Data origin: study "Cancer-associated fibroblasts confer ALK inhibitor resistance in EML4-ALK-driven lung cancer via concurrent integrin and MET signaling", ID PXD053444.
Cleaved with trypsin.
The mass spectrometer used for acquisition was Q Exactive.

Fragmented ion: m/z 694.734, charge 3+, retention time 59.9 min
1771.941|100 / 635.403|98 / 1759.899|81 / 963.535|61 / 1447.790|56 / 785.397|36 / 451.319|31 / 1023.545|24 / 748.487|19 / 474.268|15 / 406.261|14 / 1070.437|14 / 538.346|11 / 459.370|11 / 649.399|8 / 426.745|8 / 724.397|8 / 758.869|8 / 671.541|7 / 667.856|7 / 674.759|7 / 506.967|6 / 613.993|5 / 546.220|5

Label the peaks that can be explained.
y3 = 635.403, b9 = 1447.790, b4 = 785.397, y1 = 451.319, b6-NH3 = 1023.545, y4 = 748.487, b1 = 406.261, y2 = 538.346, y8++ = 649.399, b9++ = 724.397, b8++ = 667.856

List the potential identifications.
[TMTpro]-TYTDRVFFLPSK[TMTpro]
Chance of being right: 0.99

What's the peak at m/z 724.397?
Identity of m/z 724.397: b9++ - the first 9 residues (TYTDRVFFL), charge 2+.

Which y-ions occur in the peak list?
y1, y2, y3, y4 and y8.